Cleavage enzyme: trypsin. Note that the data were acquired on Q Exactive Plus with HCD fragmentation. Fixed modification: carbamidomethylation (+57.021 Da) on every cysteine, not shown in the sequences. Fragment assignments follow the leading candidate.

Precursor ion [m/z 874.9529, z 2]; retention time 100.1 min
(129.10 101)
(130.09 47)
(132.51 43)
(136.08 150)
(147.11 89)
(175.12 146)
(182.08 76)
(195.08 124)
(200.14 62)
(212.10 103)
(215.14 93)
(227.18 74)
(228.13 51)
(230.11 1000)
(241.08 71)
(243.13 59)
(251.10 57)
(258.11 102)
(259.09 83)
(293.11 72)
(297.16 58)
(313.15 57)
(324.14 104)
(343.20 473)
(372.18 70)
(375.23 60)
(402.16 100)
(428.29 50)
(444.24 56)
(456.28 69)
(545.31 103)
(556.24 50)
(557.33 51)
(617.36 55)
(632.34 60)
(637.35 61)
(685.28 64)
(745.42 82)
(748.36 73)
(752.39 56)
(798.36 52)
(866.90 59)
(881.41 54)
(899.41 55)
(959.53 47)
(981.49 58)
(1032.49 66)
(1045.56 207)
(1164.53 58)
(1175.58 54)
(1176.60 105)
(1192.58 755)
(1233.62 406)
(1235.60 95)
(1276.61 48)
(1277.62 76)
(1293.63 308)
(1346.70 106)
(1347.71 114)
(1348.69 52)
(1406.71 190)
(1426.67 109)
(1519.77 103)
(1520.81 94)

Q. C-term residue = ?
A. Lysine (K)

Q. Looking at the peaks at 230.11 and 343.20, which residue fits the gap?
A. The spacing of 113.09 matches leucine or isoleucine (L/I), whose residue mass is 113.08.

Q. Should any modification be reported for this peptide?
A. No.

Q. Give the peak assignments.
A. 129.10 (y1-H2O), 130.09 (y1-NH3), 147.11 (y1), 212.10 (b2-H2O), 215.14 (internal LT), 227.18 (internal IL), 230.11 (b2), 243.13 (internal EL), 313.15 (internal TPN), 343.20 (b3), 428.29 (a4), 456.28 (b4), 557.33 (b5), 637.35 (y5), 752.39 (y6), 981.49 (y8), 1192.58 (y10), 1276.61 (y11-NH3), 1293.63 (y11), 1406.71 (y12)

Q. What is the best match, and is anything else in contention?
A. TQILTPNTQDELTFK (confidence 99%)
Likely co-fragmented peptide: GSQELGMSNVQELSLR, charge 2, m/z 874.44; its peaks: 175.12 (y1), 375.23 (y3), 402.16 (b4), 617.36 (y5), 745.42 (y6), 1045.56 (y9), 1176.60 (y10), 1233.62 (y11), 1346.70 (y12)